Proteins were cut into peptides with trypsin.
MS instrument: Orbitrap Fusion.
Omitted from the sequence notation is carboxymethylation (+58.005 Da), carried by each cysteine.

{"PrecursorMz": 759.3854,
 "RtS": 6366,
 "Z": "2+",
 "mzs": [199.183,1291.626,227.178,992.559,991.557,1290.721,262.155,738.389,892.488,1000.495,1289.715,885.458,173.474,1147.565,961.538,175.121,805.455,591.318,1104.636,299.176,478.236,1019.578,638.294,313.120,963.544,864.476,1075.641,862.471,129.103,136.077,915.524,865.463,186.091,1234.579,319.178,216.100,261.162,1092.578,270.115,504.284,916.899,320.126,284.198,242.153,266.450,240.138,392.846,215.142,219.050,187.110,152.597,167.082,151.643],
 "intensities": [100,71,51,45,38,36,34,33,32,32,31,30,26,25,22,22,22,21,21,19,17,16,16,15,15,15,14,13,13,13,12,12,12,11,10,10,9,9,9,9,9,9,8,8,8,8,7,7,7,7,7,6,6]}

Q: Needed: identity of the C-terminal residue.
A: Arginine, written R.

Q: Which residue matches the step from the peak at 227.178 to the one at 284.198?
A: The match is glycine (G): gap 57.020, residue mass 57.021.

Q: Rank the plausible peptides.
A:
  LLGSFDFFITDSR (confidence 0.99)

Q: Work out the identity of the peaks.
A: 175.12 [y1], 262.16 [y2], 478.24 [y4], 591.32 [y5], 738.39 [y6], 885.46 [y7], 1000.50 [y8], 1147.57 [y9], 1234.58 [y10], 1291.63 [y11], 227.18 [b2], 284.20 [b3], 199.18 [a2]

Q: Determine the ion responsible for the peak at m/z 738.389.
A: For m/z 738.389, the assignment is y6: the last 6 residues (FITDSR), charge 1+.

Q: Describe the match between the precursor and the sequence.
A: m/z calculated: 759.3854. Resulting error: 0.0 ppm.

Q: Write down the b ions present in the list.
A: b2 and b3.